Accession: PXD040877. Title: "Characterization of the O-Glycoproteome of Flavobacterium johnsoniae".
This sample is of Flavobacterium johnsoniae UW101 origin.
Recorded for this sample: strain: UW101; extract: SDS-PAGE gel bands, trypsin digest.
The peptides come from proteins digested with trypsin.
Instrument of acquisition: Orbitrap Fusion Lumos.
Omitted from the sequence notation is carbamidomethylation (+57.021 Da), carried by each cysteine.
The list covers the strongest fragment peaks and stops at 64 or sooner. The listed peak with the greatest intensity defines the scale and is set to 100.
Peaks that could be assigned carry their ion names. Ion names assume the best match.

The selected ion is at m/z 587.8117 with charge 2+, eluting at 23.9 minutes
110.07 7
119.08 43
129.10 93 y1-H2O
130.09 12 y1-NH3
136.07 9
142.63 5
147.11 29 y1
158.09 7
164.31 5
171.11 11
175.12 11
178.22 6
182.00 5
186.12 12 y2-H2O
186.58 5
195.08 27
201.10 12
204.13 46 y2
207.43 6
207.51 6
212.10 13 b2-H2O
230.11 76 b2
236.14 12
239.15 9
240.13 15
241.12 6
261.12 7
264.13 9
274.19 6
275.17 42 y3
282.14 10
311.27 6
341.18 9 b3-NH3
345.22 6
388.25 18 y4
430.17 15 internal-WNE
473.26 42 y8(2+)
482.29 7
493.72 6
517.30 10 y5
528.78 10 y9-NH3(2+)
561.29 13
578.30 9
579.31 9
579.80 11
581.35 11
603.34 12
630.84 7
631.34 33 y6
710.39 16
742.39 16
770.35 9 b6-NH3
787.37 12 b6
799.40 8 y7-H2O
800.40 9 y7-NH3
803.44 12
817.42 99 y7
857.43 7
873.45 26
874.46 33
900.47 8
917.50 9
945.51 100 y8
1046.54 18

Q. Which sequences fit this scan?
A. TQKWNEIAGK [0.99]

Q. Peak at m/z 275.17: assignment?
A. m/z 275.17 is identified as y3, representing the last 3 residues (AGK), charge 1+.

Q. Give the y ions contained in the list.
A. y1, y2, y3, y4, y5, y6, y7 and y8.

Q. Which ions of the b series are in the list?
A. b2 and b6.